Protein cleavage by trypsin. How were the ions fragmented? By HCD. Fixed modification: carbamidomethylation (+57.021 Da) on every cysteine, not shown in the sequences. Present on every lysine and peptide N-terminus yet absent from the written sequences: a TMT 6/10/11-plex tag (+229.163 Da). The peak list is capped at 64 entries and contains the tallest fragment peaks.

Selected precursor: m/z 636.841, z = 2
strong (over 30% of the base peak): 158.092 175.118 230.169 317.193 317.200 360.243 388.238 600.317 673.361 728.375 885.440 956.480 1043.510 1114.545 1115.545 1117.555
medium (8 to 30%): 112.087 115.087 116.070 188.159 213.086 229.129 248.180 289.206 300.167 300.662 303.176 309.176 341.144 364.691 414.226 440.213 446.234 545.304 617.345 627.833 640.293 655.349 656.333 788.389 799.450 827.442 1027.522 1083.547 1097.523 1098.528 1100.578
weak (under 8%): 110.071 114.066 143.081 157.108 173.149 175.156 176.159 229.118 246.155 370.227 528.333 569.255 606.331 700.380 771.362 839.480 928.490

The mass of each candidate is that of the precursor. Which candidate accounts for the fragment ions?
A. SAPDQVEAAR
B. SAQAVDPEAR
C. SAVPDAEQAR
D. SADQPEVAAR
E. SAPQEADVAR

A: SAPDQVEAAR. Matches among the b and y ions: 15 for A, 7 for B, 7 for C, 10 for D and 8 for E.

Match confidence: firm, 99%
Peak labels:
- 175.118: y1
- 246.155: y2
- 317.193: y3
- 446.234: y4
- 545.304: y5
- 673.361: y6
- 788.389: y7
- 885.440: y8
- 317.200: b1
- 388.238: b2
- 600.317: b4
- 728.375: b5
- 827.442: b6
- 956.480: b7
- 1027.522: b8
- 157.108: y1-H2O
- 158.092: y1-NH3
- 229.129: y2-NH3
- 300.167: y3-NH3
- 655.349: y6-H2O
- 656.333: y6-NH3
- 771.362: y7-NH3
- 370.227: b2-H2O
- 289.206: a1
- 360.243: a2
- 700.380: a5
- 799.450: a6
- 928.490: a7
- 627.833: precursor-H2O++
- 115.087: AA-CO internal
- 143.081: AA internal
- 213.086: PD internal
- 229.118: VE internal
- 341.144: PDQ internal
- 440.213: PDQV internal
- 569.255: PDQVE internal
- 640.293: PDQVEA internal
- 112.087: immonium R-NH3
- 230.169: tag ion